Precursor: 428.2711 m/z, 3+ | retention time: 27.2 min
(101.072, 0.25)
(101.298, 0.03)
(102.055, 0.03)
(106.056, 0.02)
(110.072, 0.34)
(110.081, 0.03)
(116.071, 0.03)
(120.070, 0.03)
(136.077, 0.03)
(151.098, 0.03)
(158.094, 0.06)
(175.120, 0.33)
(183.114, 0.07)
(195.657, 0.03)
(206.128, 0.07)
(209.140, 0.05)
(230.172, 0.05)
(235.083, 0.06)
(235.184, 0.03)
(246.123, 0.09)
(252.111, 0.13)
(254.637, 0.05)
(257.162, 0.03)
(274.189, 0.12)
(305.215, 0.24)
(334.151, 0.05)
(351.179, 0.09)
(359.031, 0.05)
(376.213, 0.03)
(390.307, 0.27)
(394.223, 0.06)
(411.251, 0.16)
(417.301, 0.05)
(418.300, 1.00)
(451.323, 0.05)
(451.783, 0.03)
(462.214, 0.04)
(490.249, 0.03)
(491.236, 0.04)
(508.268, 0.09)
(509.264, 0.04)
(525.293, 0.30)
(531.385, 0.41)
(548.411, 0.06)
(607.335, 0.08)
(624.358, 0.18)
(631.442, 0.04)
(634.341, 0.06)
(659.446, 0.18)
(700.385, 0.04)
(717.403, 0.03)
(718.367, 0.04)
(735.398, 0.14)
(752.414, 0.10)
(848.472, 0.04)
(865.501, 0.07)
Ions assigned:
175.12	y1 +R
274.19	y2 +V
411.25	y3 +H
206.13	y3++
525.29	y4 +N
624.36	y5 +V
752.41	y6 +Q
865.50	y7 +L
418.30	b1 +[+304.2071]-L
531.39	b2 +L
659.45	b3 +Q
158.09	y1-NH3
257.16	y2-NH3
394.22	y3-NH3
508.27	y4-NH3
254.64	y4-NH3++
607.34	y5-NH3
735.40	y6-NH3
848.47	y7-NH3
390.31	a1
631.44	a3
252.11	internal-NH
351.18	internal-VNH
101.07	immonium Q
110.07	immonium H
305.22	intact tag
Proposed sequence: [+304.2071]-LLQVNHVR
Certainty: almost certain
Mods: a TMTpro tag on the N-terminus
Formula: C51[13C]7H100N16[15N]2O14
Monoisotopic mass: 1281.7842 Da
Explained intensity: 79%
Bonds covered: 7 of 7
Precursor neutral mass: 1281.791 Da
Order not shown by the fragments: none

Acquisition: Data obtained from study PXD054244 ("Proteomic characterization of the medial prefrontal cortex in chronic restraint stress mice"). The sample derives from Mus musculus. Experimental condition: material: medial prefrontal cortex. Proteins were digested with trypsin. The data come from Orbitrap Fusion Lumos.